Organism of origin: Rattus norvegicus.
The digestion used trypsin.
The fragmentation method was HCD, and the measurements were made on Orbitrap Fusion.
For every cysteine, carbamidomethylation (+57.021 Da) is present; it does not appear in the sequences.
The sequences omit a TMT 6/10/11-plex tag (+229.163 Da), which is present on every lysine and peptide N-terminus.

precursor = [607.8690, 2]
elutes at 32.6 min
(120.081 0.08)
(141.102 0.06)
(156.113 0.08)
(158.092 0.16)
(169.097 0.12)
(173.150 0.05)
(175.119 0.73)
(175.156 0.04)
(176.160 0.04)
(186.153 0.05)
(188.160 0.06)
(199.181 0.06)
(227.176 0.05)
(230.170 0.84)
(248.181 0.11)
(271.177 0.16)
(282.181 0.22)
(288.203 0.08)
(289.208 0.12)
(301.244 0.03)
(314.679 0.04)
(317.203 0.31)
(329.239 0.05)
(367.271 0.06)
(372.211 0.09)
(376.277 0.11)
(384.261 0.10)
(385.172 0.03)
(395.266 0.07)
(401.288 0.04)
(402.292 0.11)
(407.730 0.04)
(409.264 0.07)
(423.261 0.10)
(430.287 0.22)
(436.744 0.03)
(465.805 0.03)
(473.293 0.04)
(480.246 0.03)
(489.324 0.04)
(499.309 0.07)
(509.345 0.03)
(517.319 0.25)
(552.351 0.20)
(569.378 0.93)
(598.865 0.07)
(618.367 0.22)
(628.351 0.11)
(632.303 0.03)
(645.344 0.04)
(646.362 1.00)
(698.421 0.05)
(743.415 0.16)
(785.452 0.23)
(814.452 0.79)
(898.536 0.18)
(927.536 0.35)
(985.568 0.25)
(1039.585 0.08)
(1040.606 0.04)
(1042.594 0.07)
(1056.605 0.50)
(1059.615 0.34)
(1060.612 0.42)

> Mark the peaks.
y1 +R (175.119), y2 +L (288.203), y3 +L (401.288), y5 +PA (569.378), y6 +E (698.421), y7 +S (785.452), y8 +I (898.536), b1 +S (317.203), b2 +I (430.287), b3 +S (517.319), b4 +E (646.362), b5 +P (743.415), b6 +A (814.452), b7 +L (927.536), y1-17 (158.092), y2-17 (271.177), y3-17 (384.261), y5-17 (552.351), b3-18 (499.309), b4-18 (628.351), a1 (289.208), a2 (402.292), a3 (489.324), a4 (618.367), parent-18^2+ (598.865), PA-28 internal (141.102), PA internal (169.097), LL-28 internal (199.181), LL internal (227.176), PAL internal (282.181), SEPA internal (385.172), PALL internal (395.266), intact tag (230.170)

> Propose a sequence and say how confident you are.
SISEPALLR
Match confidence: secure, 99%

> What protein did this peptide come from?
FHF complex subunit HOOK-interacting protein 1B (Fhip1b, Q66H54), residues 360 to 368.